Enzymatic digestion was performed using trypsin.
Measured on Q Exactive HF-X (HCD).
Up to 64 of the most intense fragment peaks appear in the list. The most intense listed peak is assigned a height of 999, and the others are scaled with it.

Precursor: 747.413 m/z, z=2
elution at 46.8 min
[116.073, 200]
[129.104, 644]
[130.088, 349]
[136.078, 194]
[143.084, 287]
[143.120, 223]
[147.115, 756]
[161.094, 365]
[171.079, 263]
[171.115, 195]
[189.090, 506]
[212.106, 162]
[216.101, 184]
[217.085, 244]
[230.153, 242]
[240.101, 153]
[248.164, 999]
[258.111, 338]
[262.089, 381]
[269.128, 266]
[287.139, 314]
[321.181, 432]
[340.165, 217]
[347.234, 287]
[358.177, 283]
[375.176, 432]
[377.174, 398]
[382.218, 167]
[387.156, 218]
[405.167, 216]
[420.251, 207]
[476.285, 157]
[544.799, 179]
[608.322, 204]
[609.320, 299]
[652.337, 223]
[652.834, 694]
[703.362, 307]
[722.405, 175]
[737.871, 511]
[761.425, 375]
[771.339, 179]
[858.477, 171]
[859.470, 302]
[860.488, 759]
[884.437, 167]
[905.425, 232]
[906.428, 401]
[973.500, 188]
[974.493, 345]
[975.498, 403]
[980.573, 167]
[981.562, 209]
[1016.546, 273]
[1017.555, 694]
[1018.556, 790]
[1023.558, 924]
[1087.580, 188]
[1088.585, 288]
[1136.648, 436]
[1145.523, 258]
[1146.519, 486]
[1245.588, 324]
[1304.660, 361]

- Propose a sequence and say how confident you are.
  ASAGALYVNNLVSSK (prob. 0.98)

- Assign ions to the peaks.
  - y(1)-H2O, 129.104
- y(1)-NH3, 130.088
- imm Y, 136.078
- y(1), 147.115
- b(3)-H2O, 212.106
- SAG internal, 216.101
- b(4)-H2O, 269.128
- b(4), 287.139
- y(3), 321.181
- b(5)-H2O, 340.165
- b(5), 358.177
- y(4), 420.251
- y(7), 761.425
- y(8), 860.488
- y(9), 1023.558
- y(10), 1136.648

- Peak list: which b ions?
  b4 and b5.

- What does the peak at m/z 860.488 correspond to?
  m/z 860.488 is due to y(8), that is, the last 8 residues (VNNLVSSK), charge 1+.